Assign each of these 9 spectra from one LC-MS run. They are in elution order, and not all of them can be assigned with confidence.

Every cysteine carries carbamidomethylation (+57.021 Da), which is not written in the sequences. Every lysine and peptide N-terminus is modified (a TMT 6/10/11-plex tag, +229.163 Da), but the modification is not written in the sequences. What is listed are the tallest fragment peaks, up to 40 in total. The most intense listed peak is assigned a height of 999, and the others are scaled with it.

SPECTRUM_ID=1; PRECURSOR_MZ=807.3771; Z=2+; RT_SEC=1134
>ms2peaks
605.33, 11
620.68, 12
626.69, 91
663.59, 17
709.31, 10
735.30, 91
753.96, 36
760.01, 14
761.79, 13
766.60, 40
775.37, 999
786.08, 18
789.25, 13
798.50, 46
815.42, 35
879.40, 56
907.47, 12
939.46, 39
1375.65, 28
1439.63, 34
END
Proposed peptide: SNSM[+15.9949]VDVCSVDR
Chance of being right: 60%
Alternative assignments: none of these, 40%
Marked peaks: y6 at 735.30, prec-H2O++ at 798.50, b6 at 879.40, b11 at 1439.63

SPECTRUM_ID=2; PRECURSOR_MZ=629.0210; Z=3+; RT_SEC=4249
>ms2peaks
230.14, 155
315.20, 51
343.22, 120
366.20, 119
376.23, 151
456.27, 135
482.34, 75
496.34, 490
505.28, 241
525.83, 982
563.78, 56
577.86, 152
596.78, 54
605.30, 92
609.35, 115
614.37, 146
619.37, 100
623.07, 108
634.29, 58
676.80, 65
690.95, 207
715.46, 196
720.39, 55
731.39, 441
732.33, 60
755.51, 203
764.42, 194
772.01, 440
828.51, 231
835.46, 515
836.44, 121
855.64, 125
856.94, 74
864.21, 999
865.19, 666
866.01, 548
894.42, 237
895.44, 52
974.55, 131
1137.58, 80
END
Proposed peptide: LLYTDRYPEEK
Chance of being right: 99%
Mods: only the fixed ones
Matched intensity: 60%
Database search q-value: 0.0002
Marked peaks: a1 at 315.20, b1 at 343.22, y4++ at 366.20, y1 at 376.23, b2 at 456.27, b6++ at 496.34, y2 at 505.28, y6++ at 525.83, b7++ at 577.86, b3 at 619.37, prec-H2O+++ at 623.07, y3 at 634.29, b9++ at 690.95, y9++ at 715.46, b4 at 720.39, y4 at 731.39, y4 13C at 732.33, b10++ at 755.51, y10++ at 772.01, b5 at 835.46, b5 13C at 836.44, y5 at 894.42, y5 13C at 895.44, b6-NH3 at 974.55, b7-NH3 at 1137.58

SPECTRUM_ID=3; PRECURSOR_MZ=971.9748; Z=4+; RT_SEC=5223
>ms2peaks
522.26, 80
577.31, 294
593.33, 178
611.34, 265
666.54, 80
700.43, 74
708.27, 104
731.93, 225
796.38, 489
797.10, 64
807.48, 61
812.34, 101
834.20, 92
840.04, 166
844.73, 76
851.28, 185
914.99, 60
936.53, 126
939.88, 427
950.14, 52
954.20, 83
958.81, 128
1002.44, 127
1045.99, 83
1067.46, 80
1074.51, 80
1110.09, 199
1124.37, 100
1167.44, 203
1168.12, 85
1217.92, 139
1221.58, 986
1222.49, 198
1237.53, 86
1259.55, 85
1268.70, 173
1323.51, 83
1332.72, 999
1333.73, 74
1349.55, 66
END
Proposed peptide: GSAAPSPTVRPPDEPPMSSGADTTQPGMEVDAPHLR
Chance of being right: 99%
Mods: only the fixed ones
Matched intensity: 77%
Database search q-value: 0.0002
Marked peaks: y4 at 522.26, b10++ at 577.31, y5 at 593.33, y11++ at 611.34, b6 at 700.43, y6 at 708.27, b13++ at 731.93, b14++ at 796.38, y7 at 807.48, y15++ at 834.20, b15++ at 844.73, y8 at 936.53, b18++ at 1002.44, b19++ at 1045.99, y9 at 1067.46, b20++ at 1074.51, b21++ at 1110.09, y10 at 1124.37, b22++ at 1167.44, b23++ at 1217.92, y11 at 1221.58, y11 13C at 1222.49, b24-H2O++ at 1259.55, b24++ at 1268.70, b25++ at 1332.72, y12 at 1349.55

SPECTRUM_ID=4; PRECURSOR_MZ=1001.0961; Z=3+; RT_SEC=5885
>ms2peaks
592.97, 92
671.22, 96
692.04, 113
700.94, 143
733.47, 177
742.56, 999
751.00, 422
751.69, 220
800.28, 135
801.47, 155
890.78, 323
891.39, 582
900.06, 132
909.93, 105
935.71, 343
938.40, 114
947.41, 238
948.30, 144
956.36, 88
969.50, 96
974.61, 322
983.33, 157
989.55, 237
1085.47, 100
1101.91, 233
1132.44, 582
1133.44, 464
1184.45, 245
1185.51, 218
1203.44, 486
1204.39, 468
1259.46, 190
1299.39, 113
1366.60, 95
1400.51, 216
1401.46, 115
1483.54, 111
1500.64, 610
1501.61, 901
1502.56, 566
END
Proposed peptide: DYEDGM[+15.9949]EVDTTPTVAGQFEDADVDH
Chance of being right: 90%
Mods: oxidation on M6
Matched intensity: 66%
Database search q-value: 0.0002
Marked peaks: b8++ at 592.97, y6 at 671.22, b10++ at 700.94, y14++ at 751.00, y7 at 800.28, y15++ at 801.47, b14-H2O++ at 890.78, b14++ at 900.06, b15++ at 935.71, b6-H2O at 938.40, y8 at 947.41, y8 13C at 948.30, b6 at 956.36, b7 at 1085.47, b18++ at 1101.91, y10 at 1132.44, y10 13C at 1133.44, b8 at 1184.45, y11 at 1203.44, b21++ at 1259.46, b9 at 1299.39, b10 at 1400.51, b10 13C at 1401.46, b11-H2O or y14-NH3 at 1483.54, y14 at 1500.64, b11 at 1501.61, b11 13C at 1502.56

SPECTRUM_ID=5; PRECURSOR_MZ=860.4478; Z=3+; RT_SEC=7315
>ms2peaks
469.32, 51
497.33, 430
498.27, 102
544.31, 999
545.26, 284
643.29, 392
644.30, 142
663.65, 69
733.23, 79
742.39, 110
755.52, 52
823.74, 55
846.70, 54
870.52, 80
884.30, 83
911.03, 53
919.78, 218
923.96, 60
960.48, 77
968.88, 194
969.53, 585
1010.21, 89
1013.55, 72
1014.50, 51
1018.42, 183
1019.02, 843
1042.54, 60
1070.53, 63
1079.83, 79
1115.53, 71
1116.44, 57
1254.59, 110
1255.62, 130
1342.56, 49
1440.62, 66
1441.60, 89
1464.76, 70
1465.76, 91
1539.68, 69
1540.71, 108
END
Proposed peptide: GPIPSGM[+15.9949]QGPSPINMGAVVPQGSR
Chance of being right: 90%
Mods: oxidation on M7
Matched intensity: 70%
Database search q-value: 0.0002
Marked peaks: a3 at 469.32, b3 at 497.33, b3 13C at 498.27, y5 at 544.31, y5 13C at 545.26, y6 at 643.29, y6 13C at 644.30, y13++ at 663.65, y7 at 742.39, y15++ at 755.52, y9 at 870.52, b16++ at 884.30, b17++ at 919.78, b18++ at 968.88, b8 at 1013.55, b8 13C at 1014.50, b19++ at 1019.02, b9 at 1070.53, y11 at 1115.53, y11 13C at 1116.44, b11 at 1254.59, b13 at 1464.76

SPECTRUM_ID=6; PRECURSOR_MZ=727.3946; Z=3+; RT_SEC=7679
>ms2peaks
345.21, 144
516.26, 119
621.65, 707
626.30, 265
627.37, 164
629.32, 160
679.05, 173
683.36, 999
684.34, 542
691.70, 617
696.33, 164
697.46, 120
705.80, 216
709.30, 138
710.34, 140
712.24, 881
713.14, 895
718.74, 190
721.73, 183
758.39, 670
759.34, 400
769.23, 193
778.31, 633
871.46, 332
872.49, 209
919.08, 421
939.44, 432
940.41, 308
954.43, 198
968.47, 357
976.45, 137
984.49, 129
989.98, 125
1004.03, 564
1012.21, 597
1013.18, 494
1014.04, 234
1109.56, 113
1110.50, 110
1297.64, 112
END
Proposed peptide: DGNLELLTRPDTPPWAR
Chance of being right: 99%
Mods: only the fixed ones
Matched intensity: 47%
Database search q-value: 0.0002
Marked peaks: b1 at 345.21, b3 at 516.26, b9++ at 621.65, y5 at 626.30, b4 at 629.32, y6-H2O at 709.30, y6-NH3 at 710.34, y12++ at 712.24, b11-H2O++ or b11-NH3++ at 718.74, prec-H2O+++ at 721.73, b5 at 758.39, b5 13C at 759.34, b12++ at 778.31, b6 at 871.46, b6 13C at 872.49, y8 at 939.44, y8 13C at 940.41, b15++ at 968.47, b7 at 984.49

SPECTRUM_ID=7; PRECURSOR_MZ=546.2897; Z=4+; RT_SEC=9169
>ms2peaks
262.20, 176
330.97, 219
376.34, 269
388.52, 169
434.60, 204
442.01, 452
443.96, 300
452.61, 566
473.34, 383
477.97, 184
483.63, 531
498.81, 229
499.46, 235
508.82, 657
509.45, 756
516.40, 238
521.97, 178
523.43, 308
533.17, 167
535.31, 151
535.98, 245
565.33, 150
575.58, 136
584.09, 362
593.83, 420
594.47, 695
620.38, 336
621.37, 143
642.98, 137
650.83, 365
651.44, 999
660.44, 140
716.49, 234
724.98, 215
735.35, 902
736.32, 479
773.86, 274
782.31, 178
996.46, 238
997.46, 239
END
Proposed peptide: GDAFDFNVALQDHFK
Chance of being right: 99%
Mods: only the fixed ones
Matched intensity: 53%
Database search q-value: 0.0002
Marked peaks: y2++ at 262.20, y3++ at 330.97, y1 at 376.34, y4++ at 388.52, y9+++ at 434.60, b3 at 473.34, y10+++ at 483.63, b7++ at 498.81, y6++ at 508.82, y11+++ at 521.97, y2 at 523.43, y7-H2O++ at 535.31, b9++ at 584.09, y8++ at 593.83, b4 at 620.38, b4 13C at 621.37, y9++ at 650.83, y3 at 660.44, b5 at 735.35, b5 13C at 736.32, y11++ at 782.31, b7 at 996.46

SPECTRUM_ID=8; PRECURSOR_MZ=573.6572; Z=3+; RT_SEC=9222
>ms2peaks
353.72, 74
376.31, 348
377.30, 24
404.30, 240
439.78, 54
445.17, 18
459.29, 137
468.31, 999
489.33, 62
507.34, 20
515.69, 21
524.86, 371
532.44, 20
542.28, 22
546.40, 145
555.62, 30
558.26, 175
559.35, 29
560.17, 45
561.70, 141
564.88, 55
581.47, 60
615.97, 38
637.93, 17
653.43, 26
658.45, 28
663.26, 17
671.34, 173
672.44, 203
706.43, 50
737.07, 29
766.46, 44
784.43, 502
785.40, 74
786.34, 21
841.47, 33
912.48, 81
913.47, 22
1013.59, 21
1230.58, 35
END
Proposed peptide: IM[+15.9949]SETYM[+15.9949]LIK
Chance of being right: 90%
Mods: oxidation on M2 and oxidation on M7
Matched intensity: 25%
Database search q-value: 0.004
Marked peaks: y1 at 376.31, y1 13C at 377.30, b5++ at 404.30, y2 at 489.33, y6++ at 507.34, b9++ at 672.44, b4 at 706.43, y5 at 912.48, y5 13C at 913.47, y6 at 1013.59, b8 at 1230.58

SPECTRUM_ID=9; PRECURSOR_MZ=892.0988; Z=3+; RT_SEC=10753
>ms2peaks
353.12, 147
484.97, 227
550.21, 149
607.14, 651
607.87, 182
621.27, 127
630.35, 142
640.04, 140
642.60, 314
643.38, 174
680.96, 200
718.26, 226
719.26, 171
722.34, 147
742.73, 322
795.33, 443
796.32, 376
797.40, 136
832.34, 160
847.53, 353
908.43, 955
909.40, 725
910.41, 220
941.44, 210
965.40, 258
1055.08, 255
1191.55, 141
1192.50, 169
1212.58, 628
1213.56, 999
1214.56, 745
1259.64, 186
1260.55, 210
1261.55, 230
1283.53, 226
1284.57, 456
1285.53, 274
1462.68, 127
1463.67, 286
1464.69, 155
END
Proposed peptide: DSTFDLPADSIAPFHICYYGR
Chance of being right: 90%
Mods: only the fixed ones
Matched intensity: 32%
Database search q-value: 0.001
Marked peaks: y7++ at 484.97, b10++ at 640.04, y10++ at 642.60, y5 at 718.26, y12++ at 742.73, b5 at 795.33, b6 at 908.43, b9 at 1191.55, y9 at 1212.58, b10-H2O at 1260.55, y10 at 1283.53, b12 at 1462.68

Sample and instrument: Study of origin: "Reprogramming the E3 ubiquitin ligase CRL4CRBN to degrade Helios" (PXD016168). The analysed material came from Homo sapiens. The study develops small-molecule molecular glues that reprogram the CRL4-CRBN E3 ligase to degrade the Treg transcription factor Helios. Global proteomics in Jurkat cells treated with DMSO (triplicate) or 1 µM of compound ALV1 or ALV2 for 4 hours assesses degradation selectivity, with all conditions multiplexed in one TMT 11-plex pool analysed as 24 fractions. The digestion used trypsin. Which instrument and fragmentation? Orbitrap Fusion Lumos and CID. Fragment masses are of low resolution, good to about 0.5 m/z.